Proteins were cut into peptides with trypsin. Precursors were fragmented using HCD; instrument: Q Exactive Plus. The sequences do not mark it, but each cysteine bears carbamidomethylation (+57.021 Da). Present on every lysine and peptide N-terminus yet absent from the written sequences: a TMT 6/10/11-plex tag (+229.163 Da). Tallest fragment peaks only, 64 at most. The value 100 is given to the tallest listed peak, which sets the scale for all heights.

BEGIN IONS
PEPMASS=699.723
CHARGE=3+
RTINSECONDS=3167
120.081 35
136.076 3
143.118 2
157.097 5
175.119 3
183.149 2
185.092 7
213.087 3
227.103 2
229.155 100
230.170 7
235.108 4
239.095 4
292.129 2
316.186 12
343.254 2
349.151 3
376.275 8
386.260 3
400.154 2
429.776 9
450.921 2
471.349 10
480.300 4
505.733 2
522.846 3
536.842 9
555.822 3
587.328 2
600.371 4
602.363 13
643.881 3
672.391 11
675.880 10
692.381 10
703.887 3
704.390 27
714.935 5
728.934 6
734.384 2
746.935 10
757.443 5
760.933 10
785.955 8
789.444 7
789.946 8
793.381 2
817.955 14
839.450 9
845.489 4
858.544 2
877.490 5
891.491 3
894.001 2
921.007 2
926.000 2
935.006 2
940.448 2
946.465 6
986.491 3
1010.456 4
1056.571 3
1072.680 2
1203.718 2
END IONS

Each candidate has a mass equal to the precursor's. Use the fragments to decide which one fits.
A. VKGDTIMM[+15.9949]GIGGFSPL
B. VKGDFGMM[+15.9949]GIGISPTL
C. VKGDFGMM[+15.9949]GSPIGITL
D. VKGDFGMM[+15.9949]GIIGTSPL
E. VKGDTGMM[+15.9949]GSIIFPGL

The answer is A, VKGDTIMM[+15.9949]GIGGFSPL.

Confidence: 98%
Annotation:
ion	m/z
y2+	229.155
y3+	316.186
b4+	858.544
b4++	429.776
b5++	480.300
b6+	1072.680
b6++	536.842
b7+	1203.718
b7++	602.363
b8++	675.880
b9++	704.390
b10++	760.933
b11++	789.444
b12++	817.955
b13++	891.491
b14++	935.006
b14-H2O++	926.000
internal SP-CO	157.097
internal SP	185.092
internal FS	235.108
internal GFS	292.129
internal GGFS	349.151
imm(F)	120.081
tag ion	230.170
b11++ isotope	789.946